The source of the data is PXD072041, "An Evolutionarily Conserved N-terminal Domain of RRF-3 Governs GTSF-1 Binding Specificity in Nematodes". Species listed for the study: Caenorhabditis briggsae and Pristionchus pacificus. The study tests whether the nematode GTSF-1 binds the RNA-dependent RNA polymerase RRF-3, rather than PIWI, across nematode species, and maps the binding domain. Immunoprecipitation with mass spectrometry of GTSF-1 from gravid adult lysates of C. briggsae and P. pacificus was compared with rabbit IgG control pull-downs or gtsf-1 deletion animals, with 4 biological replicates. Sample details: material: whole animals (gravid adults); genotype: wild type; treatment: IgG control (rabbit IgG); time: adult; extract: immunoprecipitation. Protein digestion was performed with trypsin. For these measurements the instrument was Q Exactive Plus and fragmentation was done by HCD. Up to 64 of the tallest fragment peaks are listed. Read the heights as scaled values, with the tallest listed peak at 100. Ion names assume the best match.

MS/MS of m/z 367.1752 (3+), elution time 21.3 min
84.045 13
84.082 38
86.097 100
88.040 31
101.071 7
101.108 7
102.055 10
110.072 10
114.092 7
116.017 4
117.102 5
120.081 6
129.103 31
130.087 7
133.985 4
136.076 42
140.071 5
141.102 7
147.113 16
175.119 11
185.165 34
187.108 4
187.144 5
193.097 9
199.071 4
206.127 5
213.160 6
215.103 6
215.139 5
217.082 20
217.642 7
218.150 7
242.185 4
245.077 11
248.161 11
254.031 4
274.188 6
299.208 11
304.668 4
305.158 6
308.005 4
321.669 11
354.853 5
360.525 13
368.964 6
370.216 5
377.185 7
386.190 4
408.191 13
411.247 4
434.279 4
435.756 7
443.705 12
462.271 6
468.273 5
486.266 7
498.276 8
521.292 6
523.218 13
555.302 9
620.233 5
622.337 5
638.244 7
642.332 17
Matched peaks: 147.113 y1 +K, 248.161 y2 +T, 408.191 y3 +C(+57.02), 523.218 y4 +D, 638.244 y5 +D, 242.185 b2 +KI, 299.208 b3 +G, 462.271 b4 +Y, 129.103 y1-H2O, 130.087 y1-NH3, 620.233 y5-H2O, 141.102 b3-H2O 2+, 101.108 a1, 434.279 a4, 84.082 imm K-NH3, 86.097 imm L/I, 88.040 imm D, 136.076 imm Y
What it could be:
1. KIGYDDC(+57.02)TK (very strong)
Molecular formula: C46H74N12O17S | Monoisotopic mass: 1098.5016 Da | Precursor error: +2.0 ppm | Protein: S-adenosylmethionine synthase (WBGene00092819, A0A2A6BEC4) | Observed mass: 1098.504 Da | Residues whose order the peaks leave open: K1-I2